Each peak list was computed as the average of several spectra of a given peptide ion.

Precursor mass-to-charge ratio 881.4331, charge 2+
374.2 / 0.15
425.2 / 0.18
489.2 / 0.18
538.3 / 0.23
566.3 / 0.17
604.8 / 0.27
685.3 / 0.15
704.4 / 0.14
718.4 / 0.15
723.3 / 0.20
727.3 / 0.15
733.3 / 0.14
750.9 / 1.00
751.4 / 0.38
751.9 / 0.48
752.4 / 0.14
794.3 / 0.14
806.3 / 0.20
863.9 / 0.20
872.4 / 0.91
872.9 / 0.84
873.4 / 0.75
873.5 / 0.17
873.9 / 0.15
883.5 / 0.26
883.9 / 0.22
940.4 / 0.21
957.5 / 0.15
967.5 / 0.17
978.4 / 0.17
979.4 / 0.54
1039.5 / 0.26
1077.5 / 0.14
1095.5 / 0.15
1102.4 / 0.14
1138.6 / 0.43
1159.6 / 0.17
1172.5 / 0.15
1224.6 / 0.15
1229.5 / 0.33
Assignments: 806.3 is y7; 978.4 is y9; 1077.5 is y10; 1224.6 is y11; 538.3 is b5; 685.3 is b6; 1172.5 is b11; 1229.5 is b12; 872.4 is parent-H2O^2
Peptide: HTLSVFVGDESGMINR - 90%
PTMs: none
Chemical formula: C75H120N22O25S
Theoretical neutral mass: 1760.8516 Da
Matched intensity: 22%
Backbone bonds with an ion: 6 of 15
Order taken from the database: H1-V5, G8-D9, E10-S11, M13-R16

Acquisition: The sample was prepared from Zea mays. Dissociation method: CID. MS2 resolution: low (0.5 m/z tolerance).